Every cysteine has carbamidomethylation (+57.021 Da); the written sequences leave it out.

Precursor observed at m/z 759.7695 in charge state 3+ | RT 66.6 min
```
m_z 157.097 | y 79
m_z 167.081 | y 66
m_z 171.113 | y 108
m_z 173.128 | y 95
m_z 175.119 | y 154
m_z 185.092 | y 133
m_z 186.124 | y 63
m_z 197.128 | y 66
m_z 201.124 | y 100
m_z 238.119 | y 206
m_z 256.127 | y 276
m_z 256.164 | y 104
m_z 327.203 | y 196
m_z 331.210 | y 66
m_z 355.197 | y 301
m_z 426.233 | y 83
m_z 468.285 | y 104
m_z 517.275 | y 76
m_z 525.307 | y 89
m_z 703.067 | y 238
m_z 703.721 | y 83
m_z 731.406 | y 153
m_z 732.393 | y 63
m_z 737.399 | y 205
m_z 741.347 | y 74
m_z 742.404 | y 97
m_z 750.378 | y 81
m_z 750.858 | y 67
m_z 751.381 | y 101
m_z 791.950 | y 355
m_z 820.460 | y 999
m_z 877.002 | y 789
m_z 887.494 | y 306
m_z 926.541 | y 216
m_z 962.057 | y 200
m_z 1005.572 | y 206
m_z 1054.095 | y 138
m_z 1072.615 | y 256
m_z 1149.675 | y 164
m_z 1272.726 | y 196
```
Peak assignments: 157.097 int GV, 167.081 int PS-18, 171.113 b2, 173.128 int SI-28, 175.119 y1, 185.092 int PS, 186.124 int GK, 201.124 int SI, 238.119 int APS-18, 256.127 int APS, 327.203 a4, 331.210 y3, 355.197 b4, 426.233 b5, 468.285 int PSAVL, 517.275 y5, 525.307 b6, 703.067 y22(3+), 731.406 y7, 791.950 y16(2+), 820.460 y17(2+), 877.002 y18(2+), 887.494 y9, 926.541 y19(2+), 962.057 y20(2+), 1005.572 b11, 1054.095 y22(2+), 1072.615 y11, 1272.726 y13
Proposed peptide: VAPSAVLGPNVSIGKGVTIGEGVR 99%
Monoisotopic mass: 2276.2852 Da; Error: +0.6 ppm; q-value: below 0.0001; From protein: Mannose-1-phosphate guanylyltransferase regulatory subunit alpha (Gmppa, Q922H4); Residues: 295-318

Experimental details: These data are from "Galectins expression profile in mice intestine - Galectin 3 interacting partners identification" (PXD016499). The sample was sourced from Mus musculus. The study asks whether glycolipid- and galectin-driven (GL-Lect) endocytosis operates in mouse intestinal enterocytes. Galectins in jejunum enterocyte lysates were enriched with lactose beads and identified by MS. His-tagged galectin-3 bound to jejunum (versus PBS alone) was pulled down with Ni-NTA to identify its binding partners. Experimental condition: strain: C57BL/6; material: jejunum enterocytes. Enzyme: trypsin. Fragmentation | HCD.